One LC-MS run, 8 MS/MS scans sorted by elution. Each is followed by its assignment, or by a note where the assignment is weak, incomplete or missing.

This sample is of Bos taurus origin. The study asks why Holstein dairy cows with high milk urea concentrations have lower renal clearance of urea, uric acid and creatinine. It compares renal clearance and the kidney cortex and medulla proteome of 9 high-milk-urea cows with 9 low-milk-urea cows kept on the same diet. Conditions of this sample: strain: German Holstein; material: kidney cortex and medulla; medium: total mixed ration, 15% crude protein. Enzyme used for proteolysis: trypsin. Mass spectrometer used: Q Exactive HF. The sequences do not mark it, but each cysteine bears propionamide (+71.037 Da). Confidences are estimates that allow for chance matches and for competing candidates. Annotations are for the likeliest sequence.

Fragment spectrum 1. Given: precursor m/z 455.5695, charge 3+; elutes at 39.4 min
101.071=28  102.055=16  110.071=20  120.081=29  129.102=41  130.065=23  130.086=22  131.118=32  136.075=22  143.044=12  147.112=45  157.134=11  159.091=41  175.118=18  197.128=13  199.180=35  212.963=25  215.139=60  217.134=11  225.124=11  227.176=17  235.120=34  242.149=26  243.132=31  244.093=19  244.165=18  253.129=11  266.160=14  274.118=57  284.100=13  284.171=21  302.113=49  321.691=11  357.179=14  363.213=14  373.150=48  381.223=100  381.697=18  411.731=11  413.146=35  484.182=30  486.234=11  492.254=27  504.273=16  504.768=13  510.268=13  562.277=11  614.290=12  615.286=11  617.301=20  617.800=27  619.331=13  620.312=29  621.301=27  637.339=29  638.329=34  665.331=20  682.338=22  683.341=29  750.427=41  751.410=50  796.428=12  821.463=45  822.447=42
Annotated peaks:
  147.112 y1
  284.171 y2
  381.223 y3
  510.268 y4
  638.329 y5
  751.410 y6
  822.447 y7
  411.731 y7^2
  504.768 y8^2
  562.277 y9^2
  242.149 b2
  357.179 b3
  614.290 b5
  129.102 y1-H2O
  130.086 y1-NH3
  266.160 y2-H2O
  363.213 y3-H2O
  492.254 y4-H2O
  621.301 y5-NH3
  617.301 y10-H2O^2
  617.800 y10-NH3^2
  225.124 b2-NH3
  373.150 internal DWA
  486.234 internal DWAL
  101.071 imm(Q)
  110.071 imm(H)
  159.091 imm(W)
Putative peptide: LQDWALQQ(deam)PHK - 0.98
Mods: deamidation on Q8; Chemical formula: C62H93N17O18; Intensity explained: 45%; Protein: Guanidinoacetate N-methyltransferase (GAMT, Q2TBQ3); Protein's organism: Bos taurus

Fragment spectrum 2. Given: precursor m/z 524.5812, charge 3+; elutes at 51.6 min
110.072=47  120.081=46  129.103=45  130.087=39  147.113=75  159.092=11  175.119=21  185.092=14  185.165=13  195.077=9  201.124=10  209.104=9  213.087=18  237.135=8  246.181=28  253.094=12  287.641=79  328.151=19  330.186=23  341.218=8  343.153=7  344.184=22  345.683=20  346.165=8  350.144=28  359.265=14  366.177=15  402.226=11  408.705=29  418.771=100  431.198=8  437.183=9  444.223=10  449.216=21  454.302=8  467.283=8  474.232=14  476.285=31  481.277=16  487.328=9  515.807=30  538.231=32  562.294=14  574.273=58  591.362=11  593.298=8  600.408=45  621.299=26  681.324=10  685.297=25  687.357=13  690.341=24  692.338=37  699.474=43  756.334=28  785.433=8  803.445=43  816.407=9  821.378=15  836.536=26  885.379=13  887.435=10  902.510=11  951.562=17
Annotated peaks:
  175.119 y1
  437.183 y3
  538.231 y4
  685.297 y5
  343.153 y5^2
  756.334 y6
  885.379 y7
  209.104 b2
  346.165 b3
  574.273 b5
  287.641 b5^2
  687.357 b6
  344.184 b6^2
  816.407 b7
  408.705 b7^2
  887.435 b8
  444.223 b8^2
  474.232 y4-CH4SO
  621.299 y5-CH4SO
  692.338 y6-CH4SO
  821.378 y7-CH4SO
  328.151 b3-H2O
  366.177 internal HLD
  110.072 imm(H)
  120.081 imm(F)
Putative peptide: HAHLDIEAFTM(ox)DR - 0.99
Mods: oxidation on M11; Chemical formula: C67H102N20O22S; Intensity explained: 41%; Protein: Argininosuccinate synthase (ASS1, P14568); Protein's organism: Bos taurus

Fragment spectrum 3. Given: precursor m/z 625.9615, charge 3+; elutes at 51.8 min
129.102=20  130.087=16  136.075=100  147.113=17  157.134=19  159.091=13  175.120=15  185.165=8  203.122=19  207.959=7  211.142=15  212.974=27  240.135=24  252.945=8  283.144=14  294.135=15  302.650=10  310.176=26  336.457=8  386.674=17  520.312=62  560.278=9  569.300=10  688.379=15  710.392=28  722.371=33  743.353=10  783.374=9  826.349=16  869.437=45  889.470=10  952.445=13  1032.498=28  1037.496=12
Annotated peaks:
  147.113 y1
  310.176 y2
  520.312 y4
  722.371 y6
  869.437 y7
  1032.498 y8
  129.102 y1-H2O
  130.087 y1-NH3
  826.349 b8-NH3
  203.122 a2
  211.142 internal PI
  136.075 imm(Y)
Putative peptide: MVQNNQGAYFSDPIYK via the M+1 peak - 0.80

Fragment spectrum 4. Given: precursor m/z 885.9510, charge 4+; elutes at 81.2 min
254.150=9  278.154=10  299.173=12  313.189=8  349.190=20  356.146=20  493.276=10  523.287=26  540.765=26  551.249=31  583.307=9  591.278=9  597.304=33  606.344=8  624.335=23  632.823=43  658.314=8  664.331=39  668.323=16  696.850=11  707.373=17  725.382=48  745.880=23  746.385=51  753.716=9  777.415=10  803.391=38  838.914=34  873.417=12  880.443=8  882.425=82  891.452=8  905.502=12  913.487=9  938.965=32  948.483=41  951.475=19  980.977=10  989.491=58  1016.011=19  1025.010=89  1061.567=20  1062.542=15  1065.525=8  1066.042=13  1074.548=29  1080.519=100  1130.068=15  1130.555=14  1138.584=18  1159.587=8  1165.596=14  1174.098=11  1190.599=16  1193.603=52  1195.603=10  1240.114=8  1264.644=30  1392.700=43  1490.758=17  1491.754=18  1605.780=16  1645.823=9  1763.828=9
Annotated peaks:
  951.475 y7
  1080.519 y8
  540.765 y8^2
  1392.700 y23^2
  1490.758 b13
  745.880 b13^2
  1066.042 y18-H2O^2
  1645.823 b15-NH3
  746.385 b13^2 13C
  1491.754 b13 13C
Putative peptide: VEQGGERWSKPHVATLSLHSLFELRTCMEK via the M+1 peak - 0.35

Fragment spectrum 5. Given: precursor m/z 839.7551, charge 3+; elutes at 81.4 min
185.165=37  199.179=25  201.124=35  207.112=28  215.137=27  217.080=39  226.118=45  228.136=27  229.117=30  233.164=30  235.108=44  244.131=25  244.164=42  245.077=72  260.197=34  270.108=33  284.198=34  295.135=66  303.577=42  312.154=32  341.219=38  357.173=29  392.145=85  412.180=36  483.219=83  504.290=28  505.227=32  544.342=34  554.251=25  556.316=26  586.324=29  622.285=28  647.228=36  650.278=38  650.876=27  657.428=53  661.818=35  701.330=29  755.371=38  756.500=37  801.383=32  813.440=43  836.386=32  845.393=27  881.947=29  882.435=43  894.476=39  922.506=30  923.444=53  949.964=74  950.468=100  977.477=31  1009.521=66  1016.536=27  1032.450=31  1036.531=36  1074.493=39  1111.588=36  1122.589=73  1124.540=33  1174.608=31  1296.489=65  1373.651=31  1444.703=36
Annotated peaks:
  260.197 y2
  544.342 y5
  657.428 y6
  756.500 y7
  949.964 y16^2
  245.077 b2
  392.145 b3
  505.227 b4
  755.371 b6
  217.080 a2
  950.468 y16^2 13C
Putative peptide: DEFLLHMSEDNWDKVIAVNLK via the M+1 peak - 0.70; else DEFLLHMSEDN(deam)WDKVIAVNLK - 0.15
Either deamidation, or the instrument picked a heavier isotope.
Protein: (3R)-3-hydroxyacyl-CoA dehydrogenase (HSD17B8, A0AAF6DLJ3); Protein's organism: Bos taurus

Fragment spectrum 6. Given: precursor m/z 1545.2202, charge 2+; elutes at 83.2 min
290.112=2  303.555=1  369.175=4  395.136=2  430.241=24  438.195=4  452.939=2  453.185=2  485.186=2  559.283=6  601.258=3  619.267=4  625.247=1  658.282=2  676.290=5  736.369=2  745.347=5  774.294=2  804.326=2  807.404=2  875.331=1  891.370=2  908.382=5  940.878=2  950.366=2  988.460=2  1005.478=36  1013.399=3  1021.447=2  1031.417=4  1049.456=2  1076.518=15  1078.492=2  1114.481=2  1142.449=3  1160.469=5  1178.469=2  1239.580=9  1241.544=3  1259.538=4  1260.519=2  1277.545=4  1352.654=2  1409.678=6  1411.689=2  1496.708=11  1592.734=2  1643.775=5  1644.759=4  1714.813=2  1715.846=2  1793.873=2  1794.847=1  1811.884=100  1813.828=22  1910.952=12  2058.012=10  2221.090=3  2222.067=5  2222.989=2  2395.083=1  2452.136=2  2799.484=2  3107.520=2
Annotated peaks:
  430.241 y4
  559.283 y5
  1005.478 y8
  1076.518 y9
  1239.580 y10
  1352.654 y11
  1409.678 y12
  1496.708 y13
  1643.775 y14
  1714.813 y15
  1811.884 y16
  1910.952 y17
  2058.012 y18
  2221.090 y19
  2395.083 y20
  2452.136 y21
  1031.417 b9
  1178.469 b10
  1277.545 b11
  1592.734 b14
  988.460 y8-NH3
  1793.873 y16-H2O
  1794.847 y16-NH3
  369.175 b4-H2O
  619.267 b6-H2O
  676.290 b7-H2O
  1013.399 b9-H2O
  1160.469 b10-H2O
  1259.538 b11-H2O
  395.136 internal YGC
  485.186 internal CYF
Putative peptide: EVGTSYGCYFVPAFSGLYAPYWEPSAR via the M+1 peak - 0.99
Mods: only the fixed ones; Chemical formula: C146H198N32O41S; Intensity explained: 75%

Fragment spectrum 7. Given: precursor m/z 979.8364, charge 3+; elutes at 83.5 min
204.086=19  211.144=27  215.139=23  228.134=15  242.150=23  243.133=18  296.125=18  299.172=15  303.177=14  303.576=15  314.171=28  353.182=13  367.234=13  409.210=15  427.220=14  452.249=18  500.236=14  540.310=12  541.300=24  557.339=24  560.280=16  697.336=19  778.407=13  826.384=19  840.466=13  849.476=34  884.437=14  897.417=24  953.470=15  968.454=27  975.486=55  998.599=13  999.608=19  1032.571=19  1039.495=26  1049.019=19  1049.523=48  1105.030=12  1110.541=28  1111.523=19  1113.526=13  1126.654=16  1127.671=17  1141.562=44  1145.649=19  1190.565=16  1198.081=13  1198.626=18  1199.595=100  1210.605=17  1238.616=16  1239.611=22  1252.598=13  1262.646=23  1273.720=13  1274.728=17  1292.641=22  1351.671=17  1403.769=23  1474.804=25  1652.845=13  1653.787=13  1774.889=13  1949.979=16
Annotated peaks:
  303.177 y2
  560.280 y4
  697.336 y5
  826.384 y6
  897.417 y7
  968.454 y8
  1039.495 y9
  1110.541 y10
  1351.671 y12
  1949.979 y18
  975.486 y18^2
  1049.019 y19^2
  1141.562 y21^2
  243.133 b2
  314.171 b3
  541.300 b6
  452.249 b5-H2O
  215.139 a2
  228.134 internal AVG
  242.150 internal GAL
  299.172 internal LGQ
  500.236 internal PSISD
  1049.523 y19^2 13C
Putative peptide: EIAVGALGQFPSISDVLQAAAAEHQEQR via the M+2 peak - 0.98
Mods: none; Chemical formula: C127H203N37O43; Intensity explained: 41%; Protein: Golgin A3 (GOLGA3, A0AAA9SFD3); Protein's organism: Bos taurus

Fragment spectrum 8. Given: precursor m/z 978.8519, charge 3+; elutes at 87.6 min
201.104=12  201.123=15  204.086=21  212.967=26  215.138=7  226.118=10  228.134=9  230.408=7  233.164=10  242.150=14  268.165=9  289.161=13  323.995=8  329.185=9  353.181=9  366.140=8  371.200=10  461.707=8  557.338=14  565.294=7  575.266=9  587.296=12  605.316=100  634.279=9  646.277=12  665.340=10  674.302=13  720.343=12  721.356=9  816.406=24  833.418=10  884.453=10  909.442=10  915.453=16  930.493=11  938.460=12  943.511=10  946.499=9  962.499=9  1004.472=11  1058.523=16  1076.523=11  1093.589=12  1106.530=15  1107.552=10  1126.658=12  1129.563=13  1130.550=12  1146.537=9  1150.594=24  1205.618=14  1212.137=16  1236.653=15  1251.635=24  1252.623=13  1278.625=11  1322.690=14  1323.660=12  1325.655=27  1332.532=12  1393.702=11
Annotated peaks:
  371.200 y3
  605.316 y5
  720.343 y6
  833.418 y7
  946.499 y8
  1093.589 y9
  1150.594 y10
  1251.635 y11
  1322.690 y12
  1393.702 y13
  1325.655 y25^2
  587.296 y5-H2O
  816.406 y7-NH3
  1076.523 y9-NH3
  909.442 y17-NH3^2
Putative peptide: GLIPMGFAAQLLEAQAATGFLLDPHSHK via the M+1 peak - 0.90
Mods: none; Chemical formula: C134H209N35O37S; Intensity explained: 37%; Protein: Epiplakin 1 (EPPK1, A0A3Q1LMV9); Protein's organism: Bos taurus